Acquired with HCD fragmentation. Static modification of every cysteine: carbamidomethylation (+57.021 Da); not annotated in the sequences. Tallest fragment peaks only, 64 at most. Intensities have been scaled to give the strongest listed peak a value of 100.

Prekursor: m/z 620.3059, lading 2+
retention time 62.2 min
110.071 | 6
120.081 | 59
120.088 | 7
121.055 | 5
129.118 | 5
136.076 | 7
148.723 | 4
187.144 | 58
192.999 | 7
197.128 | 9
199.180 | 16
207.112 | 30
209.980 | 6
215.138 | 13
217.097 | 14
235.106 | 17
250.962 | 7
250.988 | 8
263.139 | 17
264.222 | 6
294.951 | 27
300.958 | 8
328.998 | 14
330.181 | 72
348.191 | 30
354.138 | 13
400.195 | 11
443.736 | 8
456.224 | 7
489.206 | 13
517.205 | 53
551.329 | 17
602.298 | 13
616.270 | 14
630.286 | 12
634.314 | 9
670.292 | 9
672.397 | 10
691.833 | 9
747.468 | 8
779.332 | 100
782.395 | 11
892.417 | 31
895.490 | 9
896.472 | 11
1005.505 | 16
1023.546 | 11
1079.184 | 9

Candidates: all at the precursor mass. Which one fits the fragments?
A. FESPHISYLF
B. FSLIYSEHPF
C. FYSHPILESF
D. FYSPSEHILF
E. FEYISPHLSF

B

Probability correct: 99%
Assigned peaks:
* 779.332 = y6
* 330.181 = b3-H2O
* 120.081 = imm. F
* 517.205 = int YSEH
* 892.417 = y7
* 348.191 = b3
* 207.112 = a2
* 263.139 = y2
* 235.106 = b2
* 1005.505 = y8
* 616.270 = y5
* 217.097 = b2-H2O
* 354.138 = int SEH
* 400.195 = y3
* 136.076 = imm. Y
* 110.071 = imm. H